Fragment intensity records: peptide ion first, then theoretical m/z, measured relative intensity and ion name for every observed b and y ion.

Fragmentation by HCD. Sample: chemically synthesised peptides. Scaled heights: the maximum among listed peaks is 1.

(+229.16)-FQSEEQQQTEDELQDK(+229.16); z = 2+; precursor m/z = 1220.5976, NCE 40
376.276	1.000 = y1
377.239	0.500 = b1
491.303	0.270 = y2
505.297	0.480 = b2
592.329	0.240 = b3
619.361	0.210 = y3
721.372	0.390 = b4
732.445	0.160 = y4
850.414	0.340 = b5
861.488	0.140 = y5
976.515	0.080 = y6
978.473	0.200 = b6
1105.557	0.040 = y7
1106.532	0.110 = b7
1234.590	0.060 = b8

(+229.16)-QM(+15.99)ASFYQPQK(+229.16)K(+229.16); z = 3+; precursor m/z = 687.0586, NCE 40
120.081	0.260 = imm. F
358.229	0.540 = b1
367.270	0.050 = y2^2
376.276	0.420 = y1
431.300	0.020 = y3^2
479.826	0.730 = y4^2
505.264	0.080 = b2
543.855	0.090 = y5^2
576.301	0.060 = b3
625.387	0.090 = y6^2
663.333	0.160 = b4
698.921	0.120 = y7^2
733.534	0.200 = y2
742.437	0.080 = y8^2
777.956	0.120 = y9^2
810.402	0.170 = b5
842.450	0.020 = b10^2
851.474	0.010 = y10^2
861.592	0.100 = y3
958.645	1.000 = y4
973.465	0.060 = b6
1086.703	0.080 = y5
1101.524	0.040 = b7
1249.767	0.080 = y6
1396.835	0.040 = y7
1483.867	0.050 = y8
1554.904	0.010 = y9

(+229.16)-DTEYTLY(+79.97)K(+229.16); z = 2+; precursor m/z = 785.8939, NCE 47
345.197	1.000 = b1
376.276	0.410 = y1
446.245	0.380 = b2
575.287	0.810 = b3
619.305	0.170 = y2
732.389	0.080 = y3
738.351	0.290 = b4
833.437	0.040 = y4
839.398	0.200 = b5
952.482	0.040 = b6
996.500	0.010 = y5

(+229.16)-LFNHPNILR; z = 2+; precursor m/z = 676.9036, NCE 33
175.119	1.000 = y1
343.254	0.490 = b1
476.764	0.390 = b6^2
533.306	0.150 = b7^2
604.366	0.370 = b3
612.383	0.600 = y5
741.424	0.530 = b4
749.442	0.180 = y6
863.485	0.170 = y7
952.520	0.110 = b6
1010.553	0.600 = y8
1178.688	0.140 = b8

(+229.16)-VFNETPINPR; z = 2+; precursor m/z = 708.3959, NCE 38
175.119	0.220 = y1
272.172	0.630 = y2
329.239	1.000 = b1
386.215	0.120 = y3
476.307	0.290 = b2
499.299	0.020 = y4
590.350	0.230 = b3
596.352	0.320 = y5
697.399	0.430 = y6
719.393	0.520 = b4
820.440	0.560 = b5
826.442	0.100 = y7
917.493	0.020 = b6
940.485	0.190 = y8
1030.577	0.140 = b7
1087.553	0.540 = y9
1144.620	0.140 = b8

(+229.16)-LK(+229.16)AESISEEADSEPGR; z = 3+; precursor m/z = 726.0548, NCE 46
175.119	0.440 = y1
232.140	0.040 = y2
329.193	1.000 = y3
343.254	0.180 = b1
350.760	0.100 = b2^2
386.278	0.080 = b3^2
450.800	0.400 = b4^2
458.236	0.040 = y4
494.316	0.340 = b5^2
545.268	0.550 = y5
550.858	0.110 = b6^2
594.374	0.120 = b7^2
658.895	0.120 = b8^2
660.295	0.050 = y6
700.512	0.060 = b2
723.416	0.060 = b9^2
731.332	0.090 = y7
771.549	0.030 = b3
816.448	0.030 = b11^2
860.374	0.050 = y8
900.592	0.060 = b4
987.624	0.050 = b5
989.417	0.020 = y9
1076.449	0.050 = y10
1276.565	0.020 = y12
1476.645	0.010 = y14

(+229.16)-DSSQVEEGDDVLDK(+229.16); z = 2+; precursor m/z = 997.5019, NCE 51
345.197	1.000 = b1
376.276	0.420 = y1
432.229	0.500 = b2
519.261	0.540 = b3
604.387	0.040 = y3
647.320	0.510 = b4
703.455	0.010 = y4
746.388	0.080 = b5
875.431	0.040 = b6

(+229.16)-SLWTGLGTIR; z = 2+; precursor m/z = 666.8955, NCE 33
175.119	1.000 = y1
288.203	0.130 = y2
317.202	0.730 = b1
389.251	0.030 = y3
430.286	0.610 = b2
446.272	0.100 = y4
559.356	0.050 = y5
616.378	0.630 = y6
717.413	0.660 = b4
774.435	0.430 = b5
887.519	0.320 = b6
903.505	0.440 = y8
944.540	0.240 = b7
1016.589	0.320 = y9
1045.588	0.340 = b8
1158.672	0.150 = b9

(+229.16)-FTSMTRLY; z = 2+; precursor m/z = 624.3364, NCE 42
182.081	0.180 = y1
295.165	0.140 = y2
377.239	0.370 = b1
451.266	0.100 = y3
477.257	0.390 = b6^2
478.286	0.310 = b2
533.799	0.050 = b7^2
552.314	0.090 = y4
565.318	1.000 = b3
683.354	0.080 = y5
696.359	0.700 = b4
770.387	0.260 = y6
797.406	0.340 = b5
871.434	0.300 = y7

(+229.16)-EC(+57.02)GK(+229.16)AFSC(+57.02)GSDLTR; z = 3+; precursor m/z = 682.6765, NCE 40
175.119	0.800 = y1
276.167	0.110 = y2
359.213	0.300 = b1
389.251	1.000 = y3
467.265	0.220 = b4^2
502.784	0.300 = b5^2
504.278	0.060 = y4
519.243	0.110 = b2
576.318	0.240 = b6^2
591.310	0.030 = y5
619.834	0.150 = b7^2
648.331	0.140 = y6
699.849	0.080 = b8^2
728.360	0.110 = b9^2
735.882	0.020 = y11^2
764.393	0.070 = y12^2
771.876	0.070 = b10^2
808.362	0.110 = y7
829.389	0.890 = b11^2
844.408	0.160 = y13^2
885.931	0.050 = b12^2
895.394	0.230 = y8
933.523	0.040 = b4
936.455	0.160 = b13^2
1004.560	0.020 = b5
1042.462	0.170 = y9
1113.499	0.180 = y10